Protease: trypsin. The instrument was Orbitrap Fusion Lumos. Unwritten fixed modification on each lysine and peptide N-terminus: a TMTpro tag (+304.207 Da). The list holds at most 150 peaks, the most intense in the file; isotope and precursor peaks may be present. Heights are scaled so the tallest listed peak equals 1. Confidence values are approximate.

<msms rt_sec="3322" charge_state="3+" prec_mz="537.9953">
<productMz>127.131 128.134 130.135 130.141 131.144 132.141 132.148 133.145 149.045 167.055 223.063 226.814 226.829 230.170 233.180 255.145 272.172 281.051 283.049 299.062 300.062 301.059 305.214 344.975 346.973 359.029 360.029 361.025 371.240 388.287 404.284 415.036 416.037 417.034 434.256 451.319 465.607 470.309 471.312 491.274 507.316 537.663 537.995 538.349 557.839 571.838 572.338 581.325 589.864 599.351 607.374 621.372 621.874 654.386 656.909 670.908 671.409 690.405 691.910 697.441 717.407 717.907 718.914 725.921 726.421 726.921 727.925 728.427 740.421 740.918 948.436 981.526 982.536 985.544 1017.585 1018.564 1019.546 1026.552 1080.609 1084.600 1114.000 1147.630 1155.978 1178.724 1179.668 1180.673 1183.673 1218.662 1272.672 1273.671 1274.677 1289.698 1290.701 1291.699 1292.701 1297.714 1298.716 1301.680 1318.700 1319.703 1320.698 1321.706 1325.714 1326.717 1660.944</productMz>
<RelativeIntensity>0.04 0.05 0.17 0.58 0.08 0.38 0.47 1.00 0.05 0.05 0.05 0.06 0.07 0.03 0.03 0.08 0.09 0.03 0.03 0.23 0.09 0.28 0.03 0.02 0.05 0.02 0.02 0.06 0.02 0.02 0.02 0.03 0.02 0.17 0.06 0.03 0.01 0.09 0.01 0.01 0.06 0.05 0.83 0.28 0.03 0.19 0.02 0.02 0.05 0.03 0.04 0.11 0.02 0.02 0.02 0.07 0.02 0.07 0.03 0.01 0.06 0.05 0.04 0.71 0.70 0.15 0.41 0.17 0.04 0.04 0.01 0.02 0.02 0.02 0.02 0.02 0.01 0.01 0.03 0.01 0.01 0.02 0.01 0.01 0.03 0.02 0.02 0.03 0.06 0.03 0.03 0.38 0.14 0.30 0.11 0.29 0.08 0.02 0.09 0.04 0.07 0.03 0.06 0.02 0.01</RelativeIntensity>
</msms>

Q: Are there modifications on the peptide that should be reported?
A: No modification to report.

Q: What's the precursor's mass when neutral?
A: (m/z − 1.00728) × 3 = 1610.964 Da.

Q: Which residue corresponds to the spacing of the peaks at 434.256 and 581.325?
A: A difference of 147.069 is observed; it matches phenylalanine (F), residue mass 147.068.

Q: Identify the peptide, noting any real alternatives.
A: EFKEVVPR
Match confidence: near certain

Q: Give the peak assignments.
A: tag reporter (127.131); tag reporter (128.134); tag reporter (130.135); tag reporter (130.141); tag reporter (131.144); tag reporter (132.141); tag reporter (132.148); tag reporter (133.145); y2-NH3 (255.145); y2 (272.172); cleaved tag (305.214); y3 (371.240); b1 (434.256); y4 (470.309); y4 M+1 (471.312); b3(2+) (507.316); precursor(3+) (537.995); b4(2+) (571.838); b4(2+) M+1 (572.338); b2 (581.325); y7(2+) (589.864); y5 (599.351); b5(2+) (621.372); b5(2+) M+1 (621.874); b6(2+) (670.908); b6(2+) M+1 (671.409); y7 (1178.724)

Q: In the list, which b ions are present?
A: b1, b2, b3, b4, b5 and b6.

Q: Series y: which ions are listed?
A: y2, y3, y4, y5 and y7.